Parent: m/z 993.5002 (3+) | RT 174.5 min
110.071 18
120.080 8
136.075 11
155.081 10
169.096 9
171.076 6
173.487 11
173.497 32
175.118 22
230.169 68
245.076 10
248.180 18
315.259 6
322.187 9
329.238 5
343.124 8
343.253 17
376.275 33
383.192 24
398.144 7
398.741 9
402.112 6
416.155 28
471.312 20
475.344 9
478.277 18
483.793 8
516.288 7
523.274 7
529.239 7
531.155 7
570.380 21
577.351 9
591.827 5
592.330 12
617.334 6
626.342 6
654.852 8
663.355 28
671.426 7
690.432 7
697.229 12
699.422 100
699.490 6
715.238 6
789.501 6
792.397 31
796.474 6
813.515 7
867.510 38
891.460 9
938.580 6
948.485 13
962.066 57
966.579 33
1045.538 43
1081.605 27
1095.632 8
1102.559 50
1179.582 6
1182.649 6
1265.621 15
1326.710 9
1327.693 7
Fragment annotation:
ion	m/z
y1	175.118
y2	322.187
y4	478.277
y6	663.355
y7	792.397
y8	891.460
y9	948.485
y10	1045.538
y10²⁺	523.274
y11	1102.559
y12	1265.621
b1	343.253
b2	471.312
b3	570.380
b4	699.422
b5	796.474
b6	867.510
b7	966.579
b8	1081.605
b9	1182.649
b11	1326.710
a1	315.259
a4	671.426
a7	938.580
internal-GP	155.081
internal-PA	169.096
internal-PAVD	383.192
immonium F	120.080
immonium Y	136.075
whole tag	230.169
Sequence: (+229.16)-LQVEPAVDTSGVQC(+57.02)YGPGVEGQGVFR (confident)
Modified residues: a TMT 6/10/11-plex tag on the N-terminus and carbamidomethylation on C14; Molecular formula: C127[13C]4H205N34[15N]O42S; Monoisotopic mass: 2977.4807 Da; Precursor mass error: -0.6 ppm; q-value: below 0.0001; Species: Sus scrofa; Measured neutral mass: 2977.479 Da; Order taken from the database: S10-G11, V12-C14, G21-Q22, G23-V24

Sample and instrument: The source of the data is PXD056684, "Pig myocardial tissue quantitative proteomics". Sample species: Sus scrofa domesticus. Experimental condition: strain: Large White; material: myocardial tissue. Enzyme: trypsin. The instrument in this experiment was Orbitrap Fusion; ions were fragmented by HCD.